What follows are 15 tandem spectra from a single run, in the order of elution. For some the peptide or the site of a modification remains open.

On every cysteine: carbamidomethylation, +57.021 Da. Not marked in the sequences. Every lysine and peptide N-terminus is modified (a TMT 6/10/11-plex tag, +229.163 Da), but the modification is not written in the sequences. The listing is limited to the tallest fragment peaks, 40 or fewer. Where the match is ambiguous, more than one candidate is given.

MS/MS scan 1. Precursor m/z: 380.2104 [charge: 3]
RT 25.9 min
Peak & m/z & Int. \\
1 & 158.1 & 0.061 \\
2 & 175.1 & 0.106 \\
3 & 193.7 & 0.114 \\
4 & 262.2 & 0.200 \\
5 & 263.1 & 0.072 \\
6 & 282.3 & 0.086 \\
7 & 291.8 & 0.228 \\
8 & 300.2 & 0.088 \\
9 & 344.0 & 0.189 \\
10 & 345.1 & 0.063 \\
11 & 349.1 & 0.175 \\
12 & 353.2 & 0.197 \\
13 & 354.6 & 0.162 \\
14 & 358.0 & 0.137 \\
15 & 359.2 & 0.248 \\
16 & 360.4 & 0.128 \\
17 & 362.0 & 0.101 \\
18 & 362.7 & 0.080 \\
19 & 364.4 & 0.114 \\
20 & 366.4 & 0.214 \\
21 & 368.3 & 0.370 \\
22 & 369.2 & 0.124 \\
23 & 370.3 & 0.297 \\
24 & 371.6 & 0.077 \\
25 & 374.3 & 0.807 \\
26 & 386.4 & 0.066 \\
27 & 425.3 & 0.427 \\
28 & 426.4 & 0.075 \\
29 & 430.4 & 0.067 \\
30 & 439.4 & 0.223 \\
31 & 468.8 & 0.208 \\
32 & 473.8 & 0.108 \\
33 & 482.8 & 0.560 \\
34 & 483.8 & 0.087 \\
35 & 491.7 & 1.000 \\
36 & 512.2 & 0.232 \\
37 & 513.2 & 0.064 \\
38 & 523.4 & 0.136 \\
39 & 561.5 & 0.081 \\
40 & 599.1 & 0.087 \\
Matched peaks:
y1 +R	175.1
y2 +S	262.2
y3 +Y	425.3
y4 +S	512.2
y5 +S	599.1
y5++	300.2
b1 +R	386.4
b1++	193.7
b5++	358.0
b6++ +Y	439.4
b7++ +S	482.8
y1-NH3	158.1
y7-H2O++	368.3
b3-NH3	523.4
b6-H2O++	430.4
precursor-H2O+++	374.3
y3 13C	426.4
y4 13C	513.2
First choice: RPGSSYSR [fairly confident]
Modifications: only the fixed ones | Protein: Uncharacterized protein (PAPYR_177, A0ABQ8UVN8) | Precursor neutral mass: 1137.609 Da | Residues the ladder does not order: P2-G3

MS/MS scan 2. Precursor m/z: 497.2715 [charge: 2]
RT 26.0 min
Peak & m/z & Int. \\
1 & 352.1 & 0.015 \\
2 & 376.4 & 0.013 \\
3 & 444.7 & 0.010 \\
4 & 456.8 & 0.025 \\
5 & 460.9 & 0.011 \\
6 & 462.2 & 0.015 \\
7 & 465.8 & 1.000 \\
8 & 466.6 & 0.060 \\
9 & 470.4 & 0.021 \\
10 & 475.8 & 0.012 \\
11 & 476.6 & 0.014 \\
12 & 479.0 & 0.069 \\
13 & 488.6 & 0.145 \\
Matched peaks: none
First choice: no reliable match
Precursor neutral mass: 992.528 Da

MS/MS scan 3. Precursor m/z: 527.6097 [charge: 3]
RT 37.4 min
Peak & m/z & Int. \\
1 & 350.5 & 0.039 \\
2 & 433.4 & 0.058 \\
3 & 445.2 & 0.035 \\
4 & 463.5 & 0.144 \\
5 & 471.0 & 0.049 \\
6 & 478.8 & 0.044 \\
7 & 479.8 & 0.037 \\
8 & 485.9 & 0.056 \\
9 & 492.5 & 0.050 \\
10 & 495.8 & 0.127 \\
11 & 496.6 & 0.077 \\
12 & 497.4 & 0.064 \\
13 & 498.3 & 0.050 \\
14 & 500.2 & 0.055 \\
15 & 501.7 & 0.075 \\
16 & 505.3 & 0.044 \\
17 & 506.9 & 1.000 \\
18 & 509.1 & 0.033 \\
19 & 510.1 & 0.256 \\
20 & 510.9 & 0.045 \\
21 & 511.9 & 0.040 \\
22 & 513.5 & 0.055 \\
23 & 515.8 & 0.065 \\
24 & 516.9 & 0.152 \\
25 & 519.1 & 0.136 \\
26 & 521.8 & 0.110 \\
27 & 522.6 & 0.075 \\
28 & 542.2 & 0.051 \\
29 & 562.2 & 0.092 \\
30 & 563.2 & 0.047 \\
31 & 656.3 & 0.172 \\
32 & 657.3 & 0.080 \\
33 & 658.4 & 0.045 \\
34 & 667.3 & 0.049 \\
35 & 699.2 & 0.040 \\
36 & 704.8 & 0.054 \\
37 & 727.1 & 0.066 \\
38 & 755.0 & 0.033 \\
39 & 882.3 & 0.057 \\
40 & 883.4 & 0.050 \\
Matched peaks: none
First choice: unknown
Precursor neutral mass: 1579.807 Da

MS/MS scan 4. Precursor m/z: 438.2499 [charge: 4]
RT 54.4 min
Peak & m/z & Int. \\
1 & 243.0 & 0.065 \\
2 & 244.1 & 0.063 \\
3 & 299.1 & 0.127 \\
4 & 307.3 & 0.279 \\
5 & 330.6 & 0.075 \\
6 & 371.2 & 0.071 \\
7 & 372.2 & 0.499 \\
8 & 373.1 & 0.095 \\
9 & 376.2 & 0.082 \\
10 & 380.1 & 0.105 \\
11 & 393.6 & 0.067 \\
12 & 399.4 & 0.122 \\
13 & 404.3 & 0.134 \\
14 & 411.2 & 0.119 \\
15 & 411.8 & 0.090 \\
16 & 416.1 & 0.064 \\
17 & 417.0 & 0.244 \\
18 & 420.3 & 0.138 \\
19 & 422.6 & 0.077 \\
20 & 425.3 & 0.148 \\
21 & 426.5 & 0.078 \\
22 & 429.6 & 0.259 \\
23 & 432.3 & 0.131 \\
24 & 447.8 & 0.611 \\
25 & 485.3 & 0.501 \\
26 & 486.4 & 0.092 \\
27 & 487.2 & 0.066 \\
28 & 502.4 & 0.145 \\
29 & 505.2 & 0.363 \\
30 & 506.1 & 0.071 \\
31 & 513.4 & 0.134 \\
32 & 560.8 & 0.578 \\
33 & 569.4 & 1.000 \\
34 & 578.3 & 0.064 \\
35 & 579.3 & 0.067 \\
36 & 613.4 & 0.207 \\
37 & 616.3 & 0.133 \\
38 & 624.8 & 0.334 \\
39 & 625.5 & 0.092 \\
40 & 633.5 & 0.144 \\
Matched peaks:
y1 +K	376.2
y4++ +HHF	399.4
y5++ +P	447.8
y5+++	299.1
y6++ +D	505.2
y7++ +Q	569.4
y7+++	380.1
y8++ +Q	633.5
b2 +AA	372.2
b3 +L	485.3
b4 +Q	613.4
b5++ +Q	371.2
b2 13C	373.1
b3 13C	486.4
First choice: AALQQDPHHFK [fairly confident]
Modifications: only the fixed ones | Protein: SET domain-containing protein (PAPYR_6011, A0ABQ8UK44) | Precursor neutral mass: 1748.970 Da | Residues the ladder does not order: A1-A2, H8-F10

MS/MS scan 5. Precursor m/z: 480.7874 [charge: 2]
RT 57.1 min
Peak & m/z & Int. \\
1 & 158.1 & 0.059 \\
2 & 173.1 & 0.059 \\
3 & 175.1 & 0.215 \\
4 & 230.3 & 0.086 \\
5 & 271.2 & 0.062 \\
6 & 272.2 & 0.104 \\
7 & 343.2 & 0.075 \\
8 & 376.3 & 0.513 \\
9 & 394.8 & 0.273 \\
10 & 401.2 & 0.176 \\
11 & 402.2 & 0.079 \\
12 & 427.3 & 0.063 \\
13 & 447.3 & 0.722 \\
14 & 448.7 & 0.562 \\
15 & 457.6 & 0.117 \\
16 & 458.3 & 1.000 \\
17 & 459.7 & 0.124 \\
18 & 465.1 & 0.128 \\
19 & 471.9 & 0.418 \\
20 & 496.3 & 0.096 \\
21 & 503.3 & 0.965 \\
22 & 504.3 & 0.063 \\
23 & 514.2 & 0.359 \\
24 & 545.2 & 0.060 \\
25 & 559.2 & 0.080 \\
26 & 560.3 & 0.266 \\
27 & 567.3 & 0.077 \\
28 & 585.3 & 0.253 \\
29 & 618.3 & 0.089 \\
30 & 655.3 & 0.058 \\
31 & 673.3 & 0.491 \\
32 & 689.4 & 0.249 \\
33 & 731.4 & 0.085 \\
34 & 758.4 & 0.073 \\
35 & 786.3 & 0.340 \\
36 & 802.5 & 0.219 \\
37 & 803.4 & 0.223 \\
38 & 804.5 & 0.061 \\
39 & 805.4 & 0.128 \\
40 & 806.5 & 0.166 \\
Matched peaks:
y1 +R	175.1
y3 +II	401.2
y4 +G	458.3
y5 +T	559.2
b2 +GD	402.2
b3 +T	503.3
b4 +G	560.3
b5 +I	673.3
b6 +I	786.3
y1-NH3	158.1
b5-H2O	655.3
a6	758.4
precursor-H2O++	471.9
b3 13C	504.3
First choice: GDTGIIR [tentative] / GTDGLLR [doubtful]
Precursor neutral mass: 959.560 Da

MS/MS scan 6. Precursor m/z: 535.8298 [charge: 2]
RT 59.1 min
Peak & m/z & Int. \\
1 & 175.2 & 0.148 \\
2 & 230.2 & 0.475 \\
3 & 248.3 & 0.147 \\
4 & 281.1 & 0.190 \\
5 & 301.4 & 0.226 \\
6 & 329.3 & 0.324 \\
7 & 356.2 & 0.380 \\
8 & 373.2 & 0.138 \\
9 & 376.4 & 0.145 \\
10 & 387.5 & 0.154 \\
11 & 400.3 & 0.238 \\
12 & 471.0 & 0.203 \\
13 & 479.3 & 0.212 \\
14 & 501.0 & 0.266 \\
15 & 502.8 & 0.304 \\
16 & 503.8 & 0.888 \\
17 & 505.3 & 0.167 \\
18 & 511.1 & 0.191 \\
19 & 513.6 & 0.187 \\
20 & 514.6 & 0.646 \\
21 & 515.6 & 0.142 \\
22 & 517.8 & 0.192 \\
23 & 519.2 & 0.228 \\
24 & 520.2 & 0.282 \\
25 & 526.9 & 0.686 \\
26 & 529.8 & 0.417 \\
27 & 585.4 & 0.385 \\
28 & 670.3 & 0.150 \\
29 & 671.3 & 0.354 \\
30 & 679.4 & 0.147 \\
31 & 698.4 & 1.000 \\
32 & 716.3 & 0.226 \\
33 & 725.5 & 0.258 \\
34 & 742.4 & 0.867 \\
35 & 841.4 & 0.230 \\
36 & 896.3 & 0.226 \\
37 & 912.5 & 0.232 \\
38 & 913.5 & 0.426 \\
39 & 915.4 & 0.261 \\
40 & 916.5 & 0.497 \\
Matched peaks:
y1 +R	175.2
y3 +PT	373.2
y6 +GQL	671.3
y7 +A	742.4
b1 +V	329.3
b2 +A	400.3
b4 +GQ	585.4
b5 +L	698.4
y3-NH3	356.2
a1	301.4
precursor-H2O++	526.9
First choice: VAGQLPTR [leaning]
Precursor neutral mass: 1069.645 Da

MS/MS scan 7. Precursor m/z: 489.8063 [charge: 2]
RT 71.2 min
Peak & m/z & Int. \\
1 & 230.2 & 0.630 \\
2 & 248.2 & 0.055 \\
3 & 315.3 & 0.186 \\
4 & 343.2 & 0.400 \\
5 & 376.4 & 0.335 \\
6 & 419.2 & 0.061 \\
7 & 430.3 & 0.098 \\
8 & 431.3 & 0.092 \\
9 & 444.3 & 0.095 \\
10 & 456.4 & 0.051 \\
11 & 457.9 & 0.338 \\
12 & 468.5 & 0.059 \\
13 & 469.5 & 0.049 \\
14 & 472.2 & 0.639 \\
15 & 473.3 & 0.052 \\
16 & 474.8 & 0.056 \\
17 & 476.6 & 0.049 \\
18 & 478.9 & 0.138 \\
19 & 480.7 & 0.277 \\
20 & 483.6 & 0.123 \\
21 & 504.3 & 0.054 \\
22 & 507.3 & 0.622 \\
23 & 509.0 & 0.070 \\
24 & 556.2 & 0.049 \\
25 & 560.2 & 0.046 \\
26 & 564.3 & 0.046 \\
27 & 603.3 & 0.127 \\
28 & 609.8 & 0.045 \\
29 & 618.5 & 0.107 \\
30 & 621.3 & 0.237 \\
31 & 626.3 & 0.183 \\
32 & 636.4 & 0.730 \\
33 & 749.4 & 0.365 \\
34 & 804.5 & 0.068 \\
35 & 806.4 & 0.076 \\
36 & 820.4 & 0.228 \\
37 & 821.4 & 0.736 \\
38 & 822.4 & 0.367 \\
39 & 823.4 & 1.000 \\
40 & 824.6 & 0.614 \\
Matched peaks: none
First choice: no reliable match
Precursor neutral mass: 977.598 Da

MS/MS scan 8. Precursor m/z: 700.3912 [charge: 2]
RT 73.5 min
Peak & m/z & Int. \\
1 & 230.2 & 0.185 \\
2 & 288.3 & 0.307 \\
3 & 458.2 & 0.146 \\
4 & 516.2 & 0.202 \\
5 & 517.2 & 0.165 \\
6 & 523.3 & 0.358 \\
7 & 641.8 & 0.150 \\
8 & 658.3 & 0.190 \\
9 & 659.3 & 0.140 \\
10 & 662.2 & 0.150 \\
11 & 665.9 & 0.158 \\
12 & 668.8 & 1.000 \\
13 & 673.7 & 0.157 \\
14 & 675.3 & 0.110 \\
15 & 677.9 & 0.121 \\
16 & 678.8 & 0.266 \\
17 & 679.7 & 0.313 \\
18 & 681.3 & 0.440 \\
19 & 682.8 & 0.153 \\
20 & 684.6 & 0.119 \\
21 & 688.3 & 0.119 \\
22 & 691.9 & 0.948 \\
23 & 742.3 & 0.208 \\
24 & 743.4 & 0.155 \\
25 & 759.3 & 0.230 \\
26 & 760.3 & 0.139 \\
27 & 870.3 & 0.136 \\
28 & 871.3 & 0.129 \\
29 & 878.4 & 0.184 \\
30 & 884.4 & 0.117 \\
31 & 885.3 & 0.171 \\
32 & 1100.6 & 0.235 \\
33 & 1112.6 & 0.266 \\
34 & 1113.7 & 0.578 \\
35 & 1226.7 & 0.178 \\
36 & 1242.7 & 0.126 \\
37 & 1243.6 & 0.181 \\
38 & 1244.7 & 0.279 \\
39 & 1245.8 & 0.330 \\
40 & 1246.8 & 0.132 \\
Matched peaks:
y2 +LR	288.3
y5 +QLE	658.3
y7 +PE	884.4
b4	516.2
b6 +PE	742.3
b7 +Q	870.3
b9 +LE	1112.6
First choice: AGGTPEQLELR [tentative]
Precursor neutral mass: 1398.768 Da

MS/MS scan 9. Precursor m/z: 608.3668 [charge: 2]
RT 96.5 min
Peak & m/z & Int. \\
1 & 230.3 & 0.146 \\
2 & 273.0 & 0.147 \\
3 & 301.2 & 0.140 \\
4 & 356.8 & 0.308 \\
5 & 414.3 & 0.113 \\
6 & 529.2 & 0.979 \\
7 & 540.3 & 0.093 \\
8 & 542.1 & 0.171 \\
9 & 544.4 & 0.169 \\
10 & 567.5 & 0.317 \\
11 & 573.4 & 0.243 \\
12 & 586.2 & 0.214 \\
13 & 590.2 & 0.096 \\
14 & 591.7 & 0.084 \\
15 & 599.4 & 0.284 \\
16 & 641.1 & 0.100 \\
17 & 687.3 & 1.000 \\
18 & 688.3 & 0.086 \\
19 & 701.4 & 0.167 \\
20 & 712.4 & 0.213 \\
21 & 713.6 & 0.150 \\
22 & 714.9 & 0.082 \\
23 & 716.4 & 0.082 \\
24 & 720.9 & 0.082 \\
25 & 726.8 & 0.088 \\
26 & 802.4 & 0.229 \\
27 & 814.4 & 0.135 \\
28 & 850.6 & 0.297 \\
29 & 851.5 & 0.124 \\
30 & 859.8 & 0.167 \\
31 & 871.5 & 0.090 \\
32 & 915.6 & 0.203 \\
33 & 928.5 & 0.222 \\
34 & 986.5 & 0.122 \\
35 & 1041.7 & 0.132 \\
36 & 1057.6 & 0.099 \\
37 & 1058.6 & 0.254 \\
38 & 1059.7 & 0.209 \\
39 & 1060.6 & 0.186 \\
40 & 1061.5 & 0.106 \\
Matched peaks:
y7	687.3
y8 +D	802.4
y9 +L	915.6
b1 +A	301.2
b2 +L	414.3
b3 +D	529.2
b5 +AT	701.4
b6 +L	814.4
b7 +G	871.5
b8 +G	928.5
b9 +L	1041.7
y7 13C	688.3
First choice: ALDATLGGLR [confident]
Modifications: only the fixed ones | Protein: Uncharacterized protein (PAPYR_129, A0ABQ8V1F9) | Precursor neutral mass: 1214.719 Da | Residues the ladder does not order: A4-T5

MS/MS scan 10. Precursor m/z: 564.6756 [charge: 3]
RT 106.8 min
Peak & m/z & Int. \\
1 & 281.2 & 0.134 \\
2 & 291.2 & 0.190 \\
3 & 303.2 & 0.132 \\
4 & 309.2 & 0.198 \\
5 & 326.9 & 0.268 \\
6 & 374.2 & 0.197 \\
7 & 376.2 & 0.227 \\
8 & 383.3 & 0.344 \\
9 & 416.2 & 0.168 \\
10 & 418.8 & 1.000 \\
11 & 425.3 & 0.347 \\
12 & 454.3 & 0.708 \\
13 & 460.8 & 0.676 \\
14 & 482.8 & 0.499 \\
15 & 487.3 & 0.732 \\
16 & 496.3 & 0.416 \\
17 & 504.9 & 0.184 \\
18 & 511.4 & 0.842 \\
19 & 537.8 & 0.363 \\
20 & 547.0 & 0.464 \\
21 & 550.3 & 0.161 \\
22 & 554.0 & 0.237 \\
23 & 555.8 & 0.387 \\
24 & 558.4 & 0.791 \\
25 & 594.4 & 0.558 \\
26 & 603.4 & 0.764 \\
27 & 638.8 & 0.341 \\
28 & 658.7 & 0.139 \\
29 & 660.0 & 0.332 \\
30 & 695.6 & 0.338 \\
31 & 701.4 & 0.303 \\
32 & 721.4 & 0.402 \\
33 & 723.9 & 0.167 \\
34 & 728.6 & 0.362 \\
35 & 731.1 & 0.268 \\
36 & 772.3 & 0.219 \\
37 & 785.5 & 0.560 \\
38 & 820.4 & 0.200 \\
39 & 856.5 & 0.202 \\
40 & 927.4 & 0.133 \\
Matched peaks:
y3 +AGR	303.2
y4 +L	416.2
y5 +A	487.3
y6 +A	558.4
y8 +GL	728.6
y9 +G	785.5
y10 +A	856.5
y11 +A	927.4
b3++ +TLH	291.2
b4++ +A	326.9
b5++ +L	383.3
b6++ +A	418.8
b7++ +A	454.3
b8++ +G	482.8
b9++ +G	511.4
b11++ +LA	603.4
b12++ +A	638.8
b13++ +L	695.6
b14++ +A	731.1
First choice: TLHALAAGGLAALAGR [confident]
Modifications: only the fixed ones | Protein: Uncharacterized protein (PAPYR_6547, A0ABQ8UF06) | Precursor neutral mass: 1691.005 Da | Residues the ladder does not order: T1-H3, G15-R16

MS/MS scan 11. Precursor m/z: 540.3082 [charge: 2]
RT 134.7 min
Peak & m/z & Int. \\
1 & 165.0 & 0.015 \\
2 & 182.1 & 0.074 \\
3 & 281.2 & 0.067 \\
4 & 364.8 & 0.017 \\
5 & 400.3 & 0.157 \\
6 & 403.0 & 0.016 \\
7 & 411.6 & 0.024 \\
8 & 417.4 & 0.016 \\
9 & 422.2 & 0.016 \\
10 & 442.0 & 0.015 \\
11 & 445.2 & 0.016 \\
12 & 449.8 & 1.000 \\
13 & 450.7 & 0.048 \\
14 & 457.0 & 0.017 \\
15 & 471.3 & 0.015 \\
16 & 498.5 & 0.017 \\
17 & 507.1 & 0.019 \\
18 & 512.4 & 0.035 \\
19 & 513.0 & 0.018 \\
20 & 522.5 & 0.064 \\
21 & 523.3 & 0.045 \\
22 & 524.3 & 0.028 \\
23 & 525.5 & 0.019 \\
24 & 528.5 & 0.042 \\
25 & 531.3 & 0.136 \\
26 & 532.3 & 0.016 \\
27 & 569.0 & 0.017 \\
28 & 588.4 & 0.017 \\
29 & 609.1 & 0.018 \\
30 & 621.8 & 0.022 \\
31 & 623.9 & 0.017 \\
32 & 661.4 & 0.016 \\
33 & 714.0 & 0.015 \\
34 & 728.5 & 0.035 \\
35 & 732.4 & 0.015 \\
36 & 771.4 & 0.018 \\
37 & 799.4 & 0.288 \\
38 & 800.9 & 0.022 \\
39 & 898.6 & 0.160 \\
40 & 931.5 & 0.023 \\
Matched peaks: none
First choice: no reliable match
Precursor neutral mass: 1078.602 Da

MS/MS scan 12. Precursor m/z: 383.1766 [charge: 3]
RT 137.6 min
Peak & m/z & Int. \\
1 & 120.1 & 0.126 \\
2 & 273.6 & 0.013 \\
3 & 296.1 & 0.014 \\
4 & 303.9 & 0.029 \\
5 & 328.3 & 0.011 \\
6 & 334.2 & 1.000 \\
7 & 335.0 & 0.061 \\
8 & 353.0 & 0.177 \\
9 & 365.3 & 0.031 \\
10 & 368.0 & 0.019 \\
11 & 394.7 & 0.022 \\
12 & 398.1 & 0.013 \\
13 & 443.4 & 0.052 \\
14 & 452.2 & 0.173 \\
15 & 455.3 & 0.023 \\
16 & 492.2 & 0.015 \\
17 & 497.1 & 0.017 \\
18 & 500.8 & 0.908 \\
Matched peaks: none
First choice: unknown
Precursor neutral mass: 1146.508 Da

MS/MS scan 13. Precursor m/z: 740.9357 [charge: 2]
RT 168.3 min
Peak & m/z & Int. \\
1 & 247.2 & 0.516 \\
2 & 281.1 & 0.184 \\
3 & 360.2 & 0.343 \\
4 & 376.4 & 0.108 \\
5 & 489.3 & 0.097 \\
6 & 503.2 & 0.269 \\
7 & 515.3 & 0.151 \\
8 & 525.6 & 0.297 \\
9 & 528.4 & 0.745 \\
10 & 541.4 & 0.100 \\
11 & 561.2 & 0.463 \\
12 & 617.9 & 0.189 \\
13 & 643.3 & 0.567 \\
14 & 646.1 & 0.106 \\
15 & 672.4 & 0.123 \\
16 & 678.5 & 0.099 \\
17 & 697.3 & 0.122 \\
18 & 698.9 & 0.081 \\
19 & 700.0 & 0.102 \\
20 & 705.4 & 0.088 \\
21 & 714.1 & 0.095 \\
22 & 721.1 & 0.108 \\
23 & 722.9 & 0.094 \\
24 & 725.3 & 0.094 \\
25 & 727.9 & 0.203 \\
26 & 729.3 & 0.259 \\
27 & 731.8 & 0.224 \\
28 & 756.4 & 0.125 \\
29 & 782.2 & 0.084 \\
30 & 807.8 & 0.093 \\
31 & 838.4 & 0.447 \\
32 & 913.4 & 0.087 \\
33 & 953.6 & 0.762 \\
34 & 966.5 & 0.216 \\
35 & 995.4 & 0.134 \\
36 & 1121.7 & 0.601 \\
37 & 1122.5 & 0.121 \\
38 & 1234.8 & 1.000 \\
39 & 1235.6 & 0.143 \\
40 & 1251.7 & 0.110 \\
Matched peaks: none
First choice: unknown
Precursor neutral mass: 1479.857 Da

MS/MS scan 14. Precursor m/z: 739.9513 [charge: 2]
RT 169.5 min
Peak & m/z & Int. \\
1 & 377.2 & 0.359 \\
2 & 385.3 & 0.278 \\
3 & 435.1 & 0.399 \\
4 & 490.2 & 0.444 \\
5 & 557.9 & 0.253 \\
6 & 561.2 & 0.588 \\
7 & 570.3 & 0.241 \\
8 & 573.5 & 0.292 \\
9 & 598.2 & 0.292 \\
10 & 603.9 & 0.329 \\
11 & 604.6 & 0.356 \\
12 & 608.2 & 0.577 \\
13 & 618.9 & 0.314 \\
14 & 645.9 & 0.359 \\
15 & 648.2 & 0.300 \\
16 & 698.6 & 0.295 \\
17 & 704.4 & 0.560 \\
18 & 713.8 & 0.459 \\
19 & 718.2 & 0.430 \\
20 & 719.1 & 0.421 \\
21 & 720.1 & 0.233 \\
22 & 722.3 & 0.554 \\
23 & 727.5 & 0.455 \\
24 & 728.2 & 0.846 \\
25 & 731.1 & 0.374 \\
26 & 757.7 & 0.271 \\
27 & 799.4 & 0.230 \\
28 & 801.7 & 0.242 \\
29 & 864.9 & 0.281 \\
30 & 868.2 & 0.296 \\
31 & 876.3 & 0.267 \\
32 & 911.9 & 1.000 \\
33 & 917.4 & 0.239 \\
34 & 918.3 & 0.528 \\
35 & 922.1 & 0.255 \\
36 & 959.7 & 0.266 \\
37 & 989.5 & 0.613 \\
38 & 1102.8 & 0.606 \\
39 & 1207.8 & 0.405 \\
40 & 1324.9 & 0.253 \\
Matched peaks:
y3 +LPR	385.3
y6 +TAF	704.4
y8 +TL	918.3
y9 +A	989.5
y10 +L	1102.8
b1 +F	377.2
b2 +L	490.2
b3 +A	561.2
b6 +TLT	876.3
b9 +AFL	1207.8
y7-H2O	799.4
precursor-H2O++	731.1
First choice: FLATLTAFLPR [fairly confident]
Modifications: only the fixed ones | Protein: Vacuolar protein sorting-associated protein 8 (PAPYR_3820, A0ABQ8ULM2) | Precursor neutral mass: 1477.888 Da | Residues the ladder does not order: T4-L5, A7-F8, P10-R11

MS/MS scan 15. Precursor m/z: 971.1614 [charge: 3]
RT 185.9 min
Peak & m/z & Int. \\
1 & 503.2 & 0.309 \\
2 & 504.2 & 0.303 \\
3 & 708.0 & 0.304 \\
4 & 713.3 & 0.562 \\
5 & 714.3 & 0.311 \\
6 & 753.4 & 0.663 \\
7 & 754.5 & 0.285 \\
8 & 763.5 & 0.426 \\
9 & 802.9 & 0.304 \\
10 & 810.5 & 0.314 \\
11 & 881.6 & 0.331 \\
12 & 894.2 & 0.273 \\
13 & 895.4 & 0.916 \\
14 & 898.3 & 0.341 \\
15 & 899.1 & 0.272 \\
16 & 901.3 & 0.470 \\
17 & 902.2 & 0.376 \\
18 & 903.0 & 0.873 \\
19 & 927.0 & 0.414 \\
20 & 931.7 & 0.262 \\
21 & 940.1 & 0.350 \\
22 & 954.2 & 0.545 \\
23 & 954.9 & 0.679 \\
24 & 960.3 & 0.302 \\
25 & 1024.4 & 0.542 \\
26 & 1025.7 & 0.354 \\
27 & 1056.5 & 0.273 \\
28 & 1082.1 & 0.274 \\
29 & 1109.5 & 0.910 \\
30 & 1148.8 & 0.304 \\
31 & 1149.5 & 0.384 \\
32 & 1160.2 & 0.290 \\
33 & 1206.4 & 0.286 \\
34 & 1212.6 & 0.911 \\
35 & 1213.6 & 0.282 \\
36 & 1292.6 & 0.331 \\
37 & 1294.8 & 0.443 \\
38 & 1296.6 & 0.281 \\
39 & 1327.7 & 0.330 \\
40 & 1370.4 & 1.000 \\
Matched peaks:
y4	503.2
b5	763.5
b9	1109.5
b10 +P	1206.4
b13++ +IDA	753.4
b18++	1056.5
b20++ +NA	1148.8
First choice: ADYALMAGSPIDAIIDYTNAIEQAR [leaning]
Precursor neutral mass: 2910.462 Da

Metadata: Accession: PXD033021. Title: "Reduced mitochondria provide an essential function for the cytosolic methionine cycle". The sample is from Paratrimastix pyriformis. Experimental condition: material: cells; tmt channels: differential centrifugation subcellular fractions (LOPIT). For digestion, trypsin was used. Run on Orbitrap Fusion, fragmented with CID. Fragment m/z values are accurate only to about 0.5.